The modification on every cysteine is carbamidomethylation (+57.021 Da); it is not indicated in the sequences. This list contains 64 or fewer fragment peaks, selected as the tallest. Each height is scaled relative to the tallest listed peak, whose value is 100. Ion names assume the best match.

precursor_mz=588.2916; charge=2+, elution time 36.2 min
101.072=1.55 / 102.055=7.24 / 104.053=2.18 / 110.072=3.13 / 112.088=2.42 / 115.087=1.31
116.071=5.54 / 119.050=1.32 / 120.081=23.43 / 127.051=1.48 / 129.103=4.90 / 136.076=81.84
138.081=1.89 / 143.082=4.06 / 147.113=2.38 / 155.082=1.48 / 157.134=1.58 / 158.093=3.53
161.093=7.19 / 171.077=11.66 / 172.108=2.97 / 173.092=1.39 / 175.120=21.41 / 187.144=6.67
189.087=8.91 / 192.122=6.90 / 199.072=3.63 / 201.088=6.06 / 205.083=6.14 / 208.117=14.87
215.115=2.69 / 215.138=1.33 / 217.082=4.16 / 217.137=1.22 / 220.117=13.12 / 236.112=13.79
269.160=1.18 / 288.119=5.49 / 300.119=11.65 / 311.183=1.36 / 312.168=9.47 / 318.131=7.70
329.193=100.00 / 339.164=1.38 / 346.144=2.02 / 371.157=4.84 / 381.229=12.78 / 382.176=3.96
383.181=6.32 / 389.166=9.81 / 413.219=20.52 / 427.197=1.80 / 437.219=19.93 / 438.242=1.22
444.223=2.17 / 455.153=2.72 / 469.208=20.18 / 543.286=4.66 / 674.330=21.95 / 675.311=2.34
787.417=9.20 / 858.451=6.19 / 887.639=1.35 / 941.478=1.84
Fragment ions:
175.120 y1+
329.193 y3+
444.223 y4+
543.286 y5+
674.330 y6+
787.417 y7+
858.451 y8+
189.087 b2+
318.131 b3+
389.166 b4+
158.093 y1-NH3+
215.115 y2-NH3+
311.183 y3-H2O+
312.168 y3-NH3+
427.197 y4-NH3+
171.077 b2-H2O+
300.119 b3-H2O+
371.157 b4-H2O+
161.093 a2+
155.082 PG internal
173.092 EA-CO internal
199.072 SE-H2O internal
201.088 EA internal
217.082 SE internal
288.119 SEA internal
346.144 MVD internal
102.055 Imm-E
104.053 Imm-M
112.088 Imm-R-NH3
Plausible peptides: {"TSEAIMVDPGR": "near certain, 99%"}
Molecular formula: C48H82N14O18S
Precursor error: +2.9 ppm
Share of listed intensity explained: 49%
Protein: MBL fold metallo-hydrolase (FUT82_07000, A0A0B7H2C0)
Precursor neutral mass: 1174.569 Da
Residues whose order the peaks leave open: T1-S2, P9-G10

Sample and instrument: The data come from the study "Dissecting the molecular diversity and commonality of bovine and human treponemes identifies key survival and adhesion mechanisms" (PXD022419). Sample conditions: material: cell pellet. The proteins were cleaved with trypsin. Spectra were acquired on Q Exactive.